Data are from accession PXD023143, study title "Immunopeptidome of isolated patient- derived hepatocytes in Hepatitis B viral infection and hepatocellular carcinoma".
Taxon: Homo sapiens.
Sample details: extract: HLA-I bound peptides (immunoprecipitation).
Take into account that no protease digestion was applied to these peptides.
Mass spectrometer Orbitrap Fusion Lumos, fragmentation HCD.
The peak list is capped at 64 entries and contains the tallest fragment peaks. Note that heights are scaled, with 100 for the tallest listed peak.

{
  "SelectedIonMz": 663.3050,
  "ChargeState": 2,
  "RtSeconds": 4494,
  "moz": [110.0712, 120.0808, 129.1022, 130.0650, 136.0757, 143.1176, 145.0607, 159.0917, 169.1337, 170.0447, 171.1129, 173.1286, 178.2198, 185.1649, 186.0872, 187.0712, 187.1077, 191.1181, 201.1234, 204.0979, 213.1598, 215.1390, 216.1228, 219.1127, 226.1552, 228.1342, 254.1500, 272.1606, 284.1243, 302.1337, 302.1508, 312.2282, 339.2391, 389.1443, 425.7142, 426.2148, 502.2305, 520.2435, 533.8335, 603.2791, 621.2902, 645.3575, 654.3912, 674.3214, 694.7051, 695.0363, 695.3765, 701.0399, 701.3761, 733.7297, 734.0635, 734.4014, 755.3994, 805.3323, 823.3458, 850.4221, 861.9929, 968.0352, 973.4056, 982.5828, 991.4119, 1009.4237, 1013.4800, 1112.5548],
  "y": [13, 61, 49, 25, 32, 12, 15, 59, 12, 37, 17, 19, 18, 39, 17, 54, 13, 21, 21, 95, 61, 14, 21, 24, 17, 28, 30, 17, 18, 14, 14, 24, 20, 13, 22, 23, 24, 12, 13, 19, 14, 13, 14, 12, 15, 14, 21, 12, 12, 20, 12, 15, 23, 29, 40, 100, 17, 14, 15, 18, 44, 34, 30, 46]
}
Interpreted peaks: 204.0979 y2, 120.0808 imm. F, 159.0917 imm. W, 187.0712 y2-NH3, 991.4119 b9-H2O, 823.3458 b8, 1009.4237 b9, 805.3323 b8-H2O, 502.2305 b5-H2O, 219.1127 b2, 191.1181 a2, 603.2791 b6-H2O, 284.1243 internal ATE-H2O, 186.0872 y2-H2O, 302.1508 b3-H2O, 302.1337 internal ATE, 621.2902 b6, 389.1443 internal SDW, 520.2435 b5
Proposed sequence: FATEATSDWLNA
Conf.: high
Modifications: none
Chemical formula: C59H84N14O21
Calculated mass: 1324.5935 Da
Intensity explained: 37%
Bonds covered: 6 of 11
Protein: Carbamoyl-phosphate synthase [ammonia], mitochondrial (CPS1, P31327)
Protein's organism: Homo sapiens